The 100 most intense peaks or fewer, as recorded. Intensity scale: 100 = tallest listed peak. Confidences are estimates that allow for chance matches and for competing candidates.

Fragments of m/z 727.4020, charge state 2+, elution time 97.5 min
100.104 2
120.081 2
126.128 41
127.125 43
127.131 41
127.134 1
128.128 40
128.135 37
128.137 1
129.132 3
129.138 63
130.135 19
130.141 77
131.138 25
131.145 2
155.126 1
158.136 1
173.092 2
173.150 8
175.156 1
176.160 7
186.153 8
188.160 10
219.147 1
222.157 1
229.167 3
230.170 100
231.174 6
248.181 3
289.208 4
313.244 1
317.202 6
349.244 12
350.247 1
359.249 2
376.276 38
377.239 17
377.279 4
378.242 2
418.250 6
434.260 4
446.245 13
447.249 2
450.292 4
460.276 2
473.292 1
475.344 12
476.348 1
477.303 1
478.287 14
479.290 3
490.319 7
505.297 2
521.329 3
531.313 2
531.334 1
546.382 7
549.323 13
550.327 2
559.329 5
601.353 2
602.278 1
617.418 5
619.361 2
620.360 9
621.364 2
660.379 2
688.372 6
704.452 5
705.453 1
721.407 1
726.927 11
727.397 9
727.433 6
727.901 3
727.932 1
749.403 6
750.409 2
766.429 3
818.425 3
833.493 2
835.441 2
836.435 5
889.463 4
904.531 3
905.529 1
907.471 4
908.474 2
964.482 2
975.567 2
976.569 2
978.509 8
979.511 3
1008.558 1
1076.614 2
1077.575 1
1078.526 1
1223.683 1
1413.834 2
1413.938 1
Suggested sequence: (tmt)-SELEFENK(tmt) (99%)
Modified residues: a TMT 6/10/11-plex tag on the N-terminus and a TMT 6/10/11-plex tag on K8; Monoisotopic mass: 1452.7866 Da; Explained intensity: 72%; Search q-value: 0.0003; Observed mass: 1452.789 Da
Ion assignments:
  120.081 immonium F
  126.128 tag reporter
  127.125 tag reporter
  127.131 tag reporter
  127.134 tag reporter
  128.128 tag reporter
  128.135 tag reporter
  128.137 tag reporter
  129.132 tag reporter
  129.138 tag reporter
  130.135 tag reporter
  130.141 tag reporter
  131.138 tag reporter
  131.145 tag reporter
  230.170 cleaved tag
  231.174 cleaved tag isotope
  289.208 a1
  317.202 b1
  359.249 y1-NH3
  376.276 y1
  377.279 y1 isotope
  418.250 a2
  446.245 b2
  447.249 b2 isotope
  473.292 y2-NH3
  490.319 y2
  531.334 a3
  559.329 b3
  601.353 y3-H2O
  619.361 y3
  660.379 a4
  688.372 b4
  727.397 precursor 2+
  727.901 precursor 2+ isotope
  749.403 y4-NH3
  750.409 y4-NH3 isotope
  766.429 y4
  835.441 b5
  964.482 b6
  1008.558 y6
  1078.526 b7
Looks chimeric with: (tmt)-FTAAESAAVK(tmt) (2+, m/z 726.93): y2 475.344, b2 478.287, y3 546.382, b3 549.323, y4 617.418, b4 620.360, y5 704.452, y6 833.493, b6 836.435, y7 904.531, b7 907.471, y8 975.567, b8 978.509, y9 1076.614, b9 1077.575

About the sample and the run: Peptides were generated by digestion with trypsin. MS2 spectra: HCD, acquired on Q Exactive HF.